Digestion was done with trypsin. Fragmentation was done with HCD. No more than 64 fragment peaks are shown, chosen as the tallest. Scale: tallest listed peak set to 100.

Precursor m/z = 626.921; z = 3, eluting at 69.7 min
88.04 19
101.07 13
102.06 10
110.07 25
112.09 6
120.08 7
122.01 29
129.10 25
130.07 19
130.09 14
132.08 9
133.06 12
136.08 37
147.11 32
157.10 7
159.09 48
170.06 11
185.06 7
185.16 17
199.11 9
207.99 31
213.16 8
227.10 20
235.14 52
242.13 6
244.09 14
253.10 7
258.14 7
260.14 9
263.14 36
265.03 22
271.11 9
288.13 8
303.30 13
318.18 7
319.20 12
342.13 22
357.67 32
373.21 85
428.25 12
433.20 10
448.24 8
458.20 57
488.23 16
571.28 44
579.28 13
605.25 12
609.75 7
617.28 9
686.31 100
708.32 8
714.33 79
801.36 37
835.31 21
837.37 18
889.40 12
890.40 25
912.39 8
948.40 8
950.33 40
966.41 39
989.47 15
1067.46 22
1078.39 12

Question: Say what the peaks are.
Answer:
147.11,y1 +K
373.21,y3 +PE
488.23,y4 +D
617.28,y5 +E
714.33,y6 +P
357.67,y6²⁺
801.36,y7 +S
458.20,b4
571.28,b5 +I
686.31,b6 +D
835.31,b7 +C(+45.99)
950.33,b8 +D
1078.39,b9 +Q
129.10,y1-H2O
130.09,y1-NH3
258.14,y2-H2O
912.39,y8-NH3
199.11,internal PE-CO
227.10,internal PE
244.09,internal DQ
265.03,internal DC(+45.99)
342.13,internal PED
88.04,imm. D
101.07,imm. Q
102.06,imm. E
112.09,imm. R-NH3

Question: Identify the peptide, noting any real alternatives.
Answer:
#1 RGEDIDC(+45.99)DQSPEDPEK (0.99)

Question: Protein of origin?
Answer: Bromodomain PHD finger transcription factor (Bptf, A2A654), residues 576 to 591.